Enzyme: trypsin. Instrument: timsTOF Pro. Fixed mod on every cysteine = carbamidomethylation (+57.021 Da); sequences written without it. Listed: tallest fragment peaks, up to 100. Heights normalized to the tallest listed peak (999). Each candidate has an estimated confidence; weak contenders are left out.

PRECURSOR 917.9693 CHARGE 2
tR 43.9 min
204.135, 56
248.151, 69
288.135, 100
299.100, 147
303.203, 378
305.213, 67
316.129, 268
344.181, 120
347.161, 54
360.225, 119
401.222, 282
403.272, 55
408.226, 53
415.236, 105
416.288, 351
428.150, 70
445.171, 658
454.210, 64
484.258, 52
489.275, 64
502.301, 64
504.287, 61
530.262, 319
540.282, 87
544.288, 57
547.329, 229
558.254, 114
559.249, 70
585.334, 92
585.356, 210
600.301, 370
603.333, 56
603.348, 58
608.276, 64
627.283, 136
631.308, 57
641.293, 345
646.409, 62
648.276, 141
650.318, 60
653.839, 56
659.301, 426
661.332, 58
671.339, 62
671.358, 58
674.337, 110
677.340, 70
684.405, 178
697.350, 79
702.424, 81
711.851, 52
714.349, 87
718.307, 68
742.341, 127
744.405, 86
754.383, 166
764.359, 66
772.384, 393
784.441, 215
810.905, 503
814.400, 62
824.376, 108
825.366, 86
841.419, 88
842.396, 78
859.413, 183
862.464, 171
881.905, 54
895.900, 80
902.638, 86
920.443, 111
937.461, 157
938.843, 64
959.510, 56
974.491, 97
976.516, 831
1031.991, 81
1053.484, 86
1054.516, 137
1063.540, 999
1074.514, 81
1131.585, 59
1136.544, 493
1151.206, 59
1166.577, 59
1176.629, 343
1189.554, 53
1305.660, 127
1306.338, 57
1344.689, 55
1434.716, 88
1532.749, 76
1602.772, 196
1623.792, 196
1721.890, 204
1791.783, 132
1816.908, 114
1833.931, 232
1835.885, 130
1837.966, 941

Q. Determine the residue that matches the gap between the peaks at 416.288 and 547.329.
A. The match is methionine (M): gap 131.041, residue mass 131.040.

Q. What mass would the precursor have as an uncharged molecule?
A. 1833.924 Da [(m/z − 1.00728) × 2].

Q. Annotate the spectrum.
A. y2 = 204.135 | y3 = 303.203 | y4 = 416.288 | y5 = 547.329 | y8 = 862.464 | y10 = 976.516 | y11 = 1063.540 | y12 = 1176.629 | y13 = 1305.660 | y14 = 1434.716 | y15²⁺ = 810.905 | b3 = 401.222 | b4 = 530.262 | b5 = 659.301 | b6 = 772.384 | b7 = 859.413 | b10 = 1074.514 | b11 = 1189.554 | b14 = 1532.749 | y7-NH3 = 744.405 | y15-H2O = 1602.772 | b5-H2O = 641.293 | b6-H2O = 754.383 | b7-H2O = 841.419 | a5 = 631.308 | int(WE-CO) = 288.135 | int(WE) = 316.129 | int(WEE) = 445.171 | int(IWEE) = 558.254

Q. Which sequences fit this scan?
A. TIWEEISGGTDVMIVGK 99%

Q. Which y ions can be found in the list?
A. y2, y3, y4, y5, y8, y10, y11, y12, y13, y14 and y15.

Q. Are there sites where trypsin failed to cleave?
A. No missed cleavages.